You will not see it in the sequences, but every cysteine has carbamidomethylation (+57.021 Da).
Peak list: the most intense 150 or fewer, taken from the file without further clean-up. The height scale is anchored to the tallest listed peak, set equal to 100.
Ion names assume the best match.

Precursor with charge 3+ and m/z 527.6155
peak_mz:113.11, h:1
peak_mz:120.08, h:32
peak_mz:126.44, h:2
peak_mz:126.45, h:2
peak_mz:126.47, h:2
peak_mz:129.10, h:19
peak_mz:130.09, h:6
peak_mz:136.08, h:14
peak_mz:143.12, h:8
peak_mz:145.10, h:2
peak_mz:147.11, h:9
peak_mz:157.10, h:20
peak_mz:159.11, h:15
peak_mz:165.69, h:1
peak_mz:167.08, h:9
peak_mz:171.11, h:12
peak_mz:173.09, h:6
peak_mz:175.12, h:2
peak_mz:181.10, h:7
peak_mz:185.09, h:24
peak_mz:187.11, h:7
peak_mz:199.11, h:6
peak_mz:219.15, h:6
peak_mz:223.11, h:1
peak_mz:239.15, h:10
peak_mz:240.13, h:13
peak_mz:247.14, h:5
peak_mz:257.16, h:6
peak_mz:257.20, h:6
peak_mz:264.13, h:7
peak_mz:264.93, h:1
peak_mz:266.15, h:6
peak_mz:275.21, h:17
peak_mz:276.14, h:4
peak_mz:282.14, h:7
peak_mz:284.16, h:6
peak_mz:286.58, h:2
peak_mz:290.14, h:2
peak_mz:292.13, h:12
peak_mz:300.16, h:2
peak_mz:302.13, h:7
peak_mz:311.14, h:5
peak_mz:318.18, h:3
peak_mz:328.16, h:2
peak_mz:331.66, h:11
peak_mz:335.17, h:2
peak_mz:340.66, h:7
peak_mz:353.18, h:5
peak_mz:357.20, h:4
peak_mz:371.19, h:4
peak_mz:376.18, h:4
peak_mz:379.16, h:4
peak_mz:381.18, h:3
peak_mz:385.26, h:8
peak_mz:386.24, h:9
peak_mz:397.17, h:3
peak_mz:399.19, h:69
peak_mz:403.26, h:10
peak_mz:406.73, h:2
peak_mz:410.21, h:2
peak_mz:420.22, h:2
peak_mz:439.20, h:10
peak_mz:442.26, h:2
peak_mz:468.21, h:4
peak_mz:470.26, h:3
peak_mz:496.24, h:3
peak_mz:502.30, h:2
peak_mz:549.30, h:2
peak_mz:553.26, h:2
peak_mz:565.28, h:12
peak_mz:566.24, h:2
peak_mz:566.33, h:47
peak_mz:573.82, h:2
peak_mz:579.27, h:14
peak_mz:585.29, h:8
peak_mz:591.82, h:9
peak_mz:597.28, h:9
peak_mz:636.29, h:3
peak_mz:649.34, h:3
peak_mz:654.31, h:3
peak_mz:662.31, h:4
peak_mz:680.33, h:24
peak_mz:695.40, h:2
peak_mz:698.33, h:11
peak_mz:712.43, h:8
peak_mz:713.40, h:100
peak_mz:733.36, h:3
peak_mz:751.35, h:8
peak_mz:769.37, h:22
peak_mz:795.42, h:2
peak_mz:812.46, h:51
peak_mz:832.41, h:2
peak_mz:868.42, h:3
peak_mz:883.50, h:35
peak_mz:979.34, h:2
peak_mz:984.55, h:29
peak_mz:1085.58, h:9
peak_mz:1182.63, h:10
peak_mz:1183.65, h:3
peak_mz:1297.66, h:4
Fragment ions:
147.11,y1+ +K
275.21,y2+ +K
403.26,y3+ +Q
566.33,y4+ +Y
713.40,y5+ +F
357.20,y5++
812.46,y6+ +V
406.73,y6++
883.50,y7+ +A
442.26,y7++
984.55,y8+ +T
1085.58,y9+ +T
1182.63,y10+ +P
591.82,y10++
1297.66,y11+ +D
649.34,y11++
185.09,b2+ +PS
284.16,b3+ +V
399.19,b4+ +D
496.24,b5+ +P
597.28,b6+ +T
698.33,b7+ +T
769.37,b8+ +A
129.10,y1-H2O+
130.09,y1-NH3+
257.20,y2-H2O+
385.26,y3-H2O+
386.24,y3-NH3+
549.30,y4-NH3+
795.42,y6-NH3+
167.08,b2-H2O+
266.15,b3-H2O+
381.18,b4-H2O+
579.27,b6-H2O+
680.33,b7-H2O+
751.35,b8-H2O+
157.10,a2+
371.19,a4+
143.12,internal-AV-CO
145.10,internal-TA-CO
159.11,internal-SV-CO
171.11,internal-AV
173.09,internal-TA
181.10,internal-PT-H2O
187.11,internal-SV
199.11,internal-PT
219.15,internal-VF-CO
247.14,internal-VF
257.16,internal-QK
264.13,internal-YQ-CO
282.14,internal-PTT-H2O
292.13,internal-YQ
300.16,internal-PTT
302.13,internal-SVD
311.14,internal-FY
318.18,internal-AVF
410.21,internal-VFY
420.22,internal-YQK
439.20,internal-FYQ
470.26,internal-PTTAV
120.08,immonium F
136.08,immonium Y
Shortlist:
1) PSVDPTTAVFYQKK (99%)
PTMs: none | Precursor error: +0.0 ppm | Explained intensity: 84% | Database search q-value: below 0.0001 | Peptide ends: one end was not made by the enzyme

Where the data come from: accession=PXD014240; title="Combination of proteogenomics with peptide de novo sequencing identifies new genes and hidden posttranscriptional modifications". The biological source of the sample is Sordaria macrospora. Sample conditions: strain: R19027 (wild type); genotype: wild type; genome: PRJNA391581; material: mycelium; time: 7 days; medium: BMM liquid medium; method: trypsin digestion, pH 8. Proteins were digested with trypsin.